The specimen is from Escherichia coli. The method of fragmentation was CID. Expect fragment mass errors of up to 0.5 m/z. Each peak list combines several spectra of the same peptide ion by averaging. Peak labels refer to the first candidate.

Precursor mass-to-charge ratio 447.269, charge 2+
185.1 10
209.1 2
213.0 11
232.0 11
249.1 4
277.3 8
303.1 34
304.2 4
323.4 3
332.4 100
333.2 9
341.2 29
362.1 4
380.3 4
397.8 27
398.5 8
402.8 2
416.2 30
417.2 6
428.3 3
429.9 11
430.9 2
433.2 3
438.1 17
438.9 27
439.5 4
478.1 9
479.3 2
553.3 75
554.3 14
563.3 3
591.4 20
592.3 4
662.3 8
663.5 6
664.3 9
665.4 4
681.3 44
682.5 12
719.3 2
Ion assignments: y2+ 232.0, y3+ 303.1, y4+ 416.2, y5+ 553.3, y5++ 277.3, y6+ 681.3, y7++ 397.8, b2+ 213.0, b3+ 341.2, b4+ 478.1, b5+ 591.4, b6+ 662.3, b7+ 719.3, y6-NH3+ 664.3, a2+ 185.1, a5+ 563.3, parent-H2O++ 438.1, y4+ iso1 417.2, b4+ iso1 479.3, y5+ iso1 554.3, b5+ iso1 592.3, y6-NH3+ iso1 665.4
Rank 1: VLQHIAGR
Estimated probability: 0.99
Modifications: none | Molecular formula: C39H68N14O10 | Intensity explained: 64% | Cleavages seen: 7 of 7 | Protein: Uncharacterized protein YtfJ (ytfJ, P39187) | Location: 63-70 | Organism: Escherichia coli | Stretches of unproven order: none